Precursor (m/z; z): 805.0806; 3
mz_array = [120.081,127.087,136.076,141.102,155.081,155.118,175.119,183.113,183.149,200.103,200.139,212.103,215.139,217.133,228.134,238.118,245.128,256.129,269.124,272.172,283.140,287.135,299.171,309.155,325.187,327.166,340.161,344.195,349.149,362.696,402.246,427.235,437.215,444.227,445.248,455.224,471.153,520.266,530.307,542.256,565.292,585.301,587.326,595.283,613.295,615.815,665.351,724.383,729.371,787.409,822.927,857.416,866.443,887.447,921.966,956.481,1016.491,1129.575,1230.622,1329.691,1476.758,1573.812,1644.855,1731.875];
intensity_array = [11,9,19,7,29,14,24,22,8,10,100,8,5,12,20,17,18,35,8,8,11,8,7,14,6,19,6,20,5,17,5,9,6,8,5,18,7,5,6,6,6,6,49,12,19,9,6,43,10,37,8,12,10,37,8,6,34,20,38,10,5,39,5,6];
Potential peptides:
- NLPGTAQSAPFVTLEYHGQQVR	99%
Modified residues: none
Molecular formula: C107H165N31O33
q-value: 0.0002
Protein match: non-specific serine/threonine protein kinase (PTSG_12484, F2UES8)
What each peak is: imm(F) (120.081), PG-CO internal (127.087), imm(Y) (136.076), PG internal (155.081), y1 (175.119), AQ internal (200.103), a2 (200.139), TL internal (215.139), PF-CO internal (217.133), b2 (228.134), PGT-H2O internal (238.118), PF internal (245.128), PGT internal (256.129), AQS-H2O internal (269.124), AQS internal (287.135), b3 (325.187), PGTA internal (327.166), PFV internal (344.195), y6 2+ (362.696), y3 (402.246), y7 2+ (444.227), PGTAQ internal (455.224), y4 (530.307), PGTAQS internal (542.256), y9 2+ (565.292), y5 (587.326), y10 2+ (615.815), y11 2+ (665.351), y6 (724.383), y20 3+ (729.371), y13 2+ (787.409), y14 2+ (822.927), y15 2+ (866.443), y7 (887.447), y16-NH3 2+ (921.966), y8 (1016.491), y9 (1129.575), y10 (1230.622), y11 (1329.691), y12 (1476.758), y13 (1573.812), y14 (1644.855), y15 (1731.875)

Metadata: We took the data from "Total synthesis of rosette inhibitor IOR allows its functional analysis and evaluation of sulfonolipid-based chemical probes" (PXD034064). The proteins were cleaved with trypsin.